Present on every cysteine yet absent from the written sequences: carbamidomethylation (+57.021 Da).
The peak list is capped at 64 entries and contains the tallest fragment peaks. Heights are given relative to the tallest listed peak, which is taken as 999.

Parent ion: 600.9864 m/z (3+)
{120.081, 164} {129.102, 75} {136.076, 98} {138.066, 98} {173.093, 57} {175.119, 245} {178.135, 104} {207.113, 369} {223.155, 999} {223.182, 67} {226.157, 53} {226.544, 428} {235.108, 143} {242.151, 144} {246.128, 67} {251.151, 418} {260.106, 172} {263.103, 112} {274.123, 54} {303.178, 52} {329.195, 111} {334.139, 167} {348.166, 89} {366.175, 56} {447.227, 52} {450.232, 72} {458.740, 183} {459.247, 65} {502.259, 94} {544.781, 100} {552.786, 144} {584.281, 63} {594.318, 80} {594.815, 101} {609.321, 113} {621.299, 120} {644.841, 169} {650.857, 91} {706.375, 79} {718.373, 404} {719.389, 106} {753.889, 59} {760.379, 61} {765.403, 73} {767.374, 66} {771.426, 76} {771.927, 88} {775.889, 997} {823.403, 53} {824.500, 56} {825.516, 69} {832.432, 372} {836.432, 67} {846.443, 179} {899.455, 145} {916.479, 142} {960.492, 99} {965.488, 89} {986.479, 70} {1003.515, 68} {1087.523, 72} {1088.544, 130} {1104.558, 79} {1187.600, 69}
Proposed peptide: VCLQIVQNPKPYADR
Match probability: 99%
Could also be: nothing close
Chemical formula: C79H129N23O23S
Calculated monoisotopic mass: 1799.9352 Da
Order not fixed by the main ion series: V1-C2, L3-Q4, P9-K10, P11-D14
Annotated peaks:
136.076	immonium Y
175.119	y1
260.106	b2
544.781	y9^2
594.318	y10^2
594.815	y10^2+i
621.299	y5
650.857	y11^2
706.375	y12-17^2
771.426	y13^2
771.927	y13^2+i
846.443	y7
960.492	y8
1088.544	y9
1187.600	y10
Likely interfering peptide: HIDFALTSPYGGGRPGR (3+), giving b2 251.151, y3 329.195, b3 366.175, b5 584.281, y9 916.479, y11 1104.558

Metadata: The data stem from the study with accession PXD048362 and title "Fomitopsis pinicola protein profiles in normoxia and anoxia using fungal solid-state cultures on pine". The biological material was derived from Fomitopsis pinicola. Digest: trypsin. For these measurements the instrument was Orbitrap Exploris 480.